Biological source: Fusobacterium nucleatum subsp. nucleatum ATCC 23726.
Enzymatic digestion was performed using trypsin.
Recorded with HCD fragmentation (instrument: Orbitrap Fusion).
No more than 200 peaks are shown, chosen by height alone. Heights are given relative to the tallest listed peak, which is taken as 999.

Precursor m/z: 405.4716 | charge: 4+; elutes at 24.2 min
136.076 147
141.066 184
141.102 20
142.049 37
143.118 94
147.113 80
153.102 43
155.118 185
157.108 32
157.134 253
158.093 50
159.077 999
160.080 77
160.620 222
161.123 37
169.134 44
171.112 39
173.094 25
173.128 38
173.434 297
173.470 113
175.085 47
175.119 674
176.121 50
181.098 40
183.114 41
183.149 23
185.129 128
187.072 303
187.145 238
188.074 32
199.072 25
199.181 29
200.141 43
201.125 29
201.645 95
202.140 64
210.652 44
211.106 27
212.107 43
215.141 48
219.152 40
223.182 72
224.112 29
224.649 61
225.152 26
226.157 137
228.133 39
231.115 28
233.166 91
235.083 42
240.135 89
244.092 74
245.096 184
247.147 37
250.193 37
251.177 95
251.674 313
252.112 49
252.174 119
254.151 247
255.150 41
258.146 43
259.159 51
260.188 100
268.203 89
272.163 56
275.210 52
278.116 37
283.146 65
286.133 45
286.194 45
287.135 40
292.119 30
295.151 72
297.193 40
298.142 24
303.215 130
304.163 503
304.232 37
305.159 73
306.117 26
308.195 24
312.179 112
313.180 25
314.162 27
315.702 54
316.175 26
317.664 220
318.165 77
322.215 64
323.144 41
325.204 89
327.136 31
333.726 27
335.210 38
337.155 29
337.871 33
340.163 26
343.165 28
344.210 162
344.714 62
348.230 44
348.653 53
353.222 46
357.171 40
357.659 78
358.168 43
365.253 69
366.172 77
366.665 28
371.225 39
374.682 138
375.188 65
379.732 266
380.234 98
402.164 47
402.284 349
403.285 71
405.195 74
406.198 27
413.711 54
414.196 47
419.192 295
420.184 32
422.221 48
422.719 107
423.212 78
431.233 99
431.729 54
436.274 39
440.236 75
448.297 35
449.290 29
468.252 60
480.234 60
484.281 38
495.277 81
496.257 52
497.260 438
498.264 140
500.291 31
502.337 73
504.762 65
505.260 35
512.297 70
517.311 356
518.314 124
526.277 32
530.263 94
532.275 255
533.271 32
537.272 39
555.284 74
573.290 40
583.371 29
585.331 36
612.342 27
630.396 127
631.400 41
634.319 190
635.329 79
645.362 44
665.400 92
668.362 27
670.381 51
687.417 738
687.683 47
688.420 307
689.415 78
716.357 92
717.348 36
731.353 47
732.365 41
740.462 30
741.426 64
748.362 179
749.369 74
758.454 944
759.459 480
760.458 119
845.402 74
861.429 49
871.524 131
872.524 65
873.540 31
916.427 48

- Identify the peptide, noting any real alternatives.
  1. (+26.02)-KIPM(+15.99)VFLNHGQHR (confidence 0.90)

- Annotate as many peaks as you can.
  155.118: b1
157.108: y1-H2O
158.093: y1-NH3
175.119: y1
176.121: y1 iso1
212.107: y5+++
250.193: b2-H2O
251.177: b2-NH3
268.203: b2
295.151: y2-NH3
312.179: y2
313.180: y2 iso1
317.664: y5++
318.165: y5++ iso1
348.230: b3-NH3
365.253: b3
366.172: y6-NH3++
374.682: y6++
422.719: y7-NH3++
423.212: y3-NH3
431.233: y7++
440.236: y3
448.297: b4-CH4SO
480.234: y4-NH3
484.281: b8-H2O++
496.257: y8-NH3++
497.260: y4
498.264: y4 iso1
504.762: y8++
505.260: y8++ iso1
512.297: b4
634.319: y5
748.362: y6
749.369: y6 iso1
871.524: b7
872.524: b7 iso1

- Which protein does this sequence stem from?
  2-hydroxyglutaryl-CoA dehydratase D-component (hgdB, D5RC19), residues 118 to 130.

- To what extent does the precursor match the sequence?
  Error in ppm: +0.7 (calculated m/z 405.4713).

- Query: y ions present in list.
  y1, y2, y3, y4, y5, y6, y7 and y8.

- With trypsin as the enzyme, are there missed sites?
  Uncut after K1; total 1.